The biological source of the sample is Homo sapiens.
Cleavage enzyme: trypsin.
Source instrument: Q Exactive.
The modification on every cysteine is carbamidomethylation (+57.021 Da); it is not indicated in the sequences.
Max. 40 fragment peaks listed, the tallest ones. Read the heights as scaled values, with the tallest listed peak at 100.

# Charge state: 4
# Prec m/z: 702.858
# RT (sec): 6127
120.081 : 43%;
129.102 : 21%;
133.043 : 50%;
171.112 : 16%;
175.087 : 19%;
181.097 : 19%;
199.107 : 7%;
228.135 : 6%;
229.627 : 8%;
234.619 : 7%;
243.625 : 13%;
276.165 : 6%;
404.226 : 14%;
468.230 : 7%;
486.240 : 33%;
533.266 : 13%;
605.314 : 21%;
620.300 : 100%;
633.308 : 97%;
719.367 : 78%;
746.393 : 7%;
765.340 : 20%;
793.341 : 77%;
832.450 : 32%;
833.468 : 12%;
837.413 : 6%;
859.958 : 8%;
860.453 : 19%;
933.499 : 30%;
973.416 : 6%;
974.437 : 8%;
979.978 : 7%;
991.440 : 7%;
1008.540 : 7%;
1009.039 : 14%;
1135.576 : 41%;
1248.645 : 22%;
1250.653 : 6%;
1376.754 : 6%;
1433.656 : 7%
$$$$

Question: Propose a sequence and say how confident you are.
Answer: RNQSFCPTVNLDKLW[Oxidation]TLVSEQTR
Match confidence: 90%

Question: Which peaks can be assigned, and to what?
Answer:
276.165,y2
404.226,y3
533.266,y4
620.300,y5
719.367,y6
832.450,y7
933.499,y8
1135.576,y9
1248.645,y10
1376.754,y11
746.393,y12++
859.958,y14++
1008.540,y17++
486.240,b4
243.625,b4++
633.308,b5
793.341,b6
991.440,b8
837.413,b14++
468.230,b4-H2O
234.619,b4-H2O++
979.978,b16-H2O++
605.314,a5
765.340,a6
171.112,int PT-CO
181.097,int PT-H2O
199.107,int PT
228.135,int NL
120.081,imm. F
133.043,imm. C(cam)
1009.039,y17++ M+1

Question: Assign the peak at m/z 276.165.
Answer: mz=276.165; ion=y2; description=the last 2 residues (TR), charge 1+

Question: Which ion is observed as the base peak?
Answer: m/z 620.300 represents y5, namely the last 5 residues (SEQTR), charge 1+.

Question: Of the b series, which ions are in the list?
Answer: b4, b5, b6, b8 and b14.

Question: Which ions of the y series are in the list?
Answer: y2, y3, y4, y5, y6, y7, y8, y9, y10, y11, y12, y14 and y17.